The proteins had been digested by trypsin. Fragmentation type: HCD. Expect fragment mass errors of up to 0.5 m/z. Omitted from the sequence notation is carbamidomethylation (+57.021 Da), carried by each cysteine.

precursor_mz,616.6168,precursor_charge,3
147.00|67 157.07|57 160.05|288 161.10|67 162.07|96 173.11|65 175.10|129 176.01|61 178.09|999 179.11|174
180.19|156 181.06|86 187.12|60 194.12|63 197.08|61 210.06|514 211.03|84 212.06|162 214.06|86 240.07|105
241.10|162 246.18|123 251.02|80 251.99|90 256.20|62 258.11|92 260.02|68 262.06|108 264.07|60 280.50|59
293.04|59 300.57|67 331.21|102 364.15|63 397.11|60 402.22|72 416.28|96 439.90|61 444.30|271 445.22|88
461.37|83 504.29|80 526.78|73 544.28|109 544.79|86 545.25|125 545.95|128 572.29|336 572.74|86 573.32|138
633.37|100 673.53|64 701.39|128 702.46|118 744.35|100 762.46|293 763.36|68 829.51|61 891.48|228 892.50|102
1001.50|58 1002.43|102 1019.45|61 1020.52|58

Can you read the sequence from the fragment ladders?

The precursor appears at m/z 616.6168 with charge 3+; its neutral mass is 1846.829 Da.

In the y series, reading runs from the C-terminus and begins at water plus a proton (19.018):
y1 175.10: +156.08 = R
y2 246.18: +71.08 = A
y4 504.29: +258.11 = perhaps E + E
y5 633.37: +129.08 = E
y6 762.46: +129.09 = E
y7 891.48: +129.02 = E
y8 1019.45: +127.97 = K/Q
Last y ion to MH+: 828.39 = an open gap

Here is the b series, read from the N-terminus and starting from a proton (1.007):
b 331.21: +330.20 = an open gap
b 444.30: +113.09 = L/I
b 572.29: +127.99 = K/Q
b 701.39: +129.10 = E
b 829.51: +128.12 = K/Q

The steps fix [gap 330.20]L(K/Q)E(K/Q)(K/Q)EEE[gap 258.11]AR, where a mass stands for residues that they leave open. L is written for L/I.

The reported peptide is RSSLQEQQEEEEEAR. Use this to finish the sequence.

The gap of 330.20 is RSS, calculated 330.165.
The gap of 258.11 is EE, calculated 258.085.
Peptide mass: 1846.829 Da (calculated).

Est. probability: 0.99
Marked peaks:
  175.10 y1
  246.18 y2
  331.21 b3
  416.28 a4
  444.30 b4
  445.22 b4 isotope
  504.29 y4
  572.29 b5
  633.37 y5
  701.39 b6
  744.35 y6-H2O
  762.46 y6
  763.36 y6 isotope
  829.51 b7
  891.48 y7
  892.50 y7 isotope
  1001.50 y8-H2O
  1002.43 y8-NH3
  1019.45 y8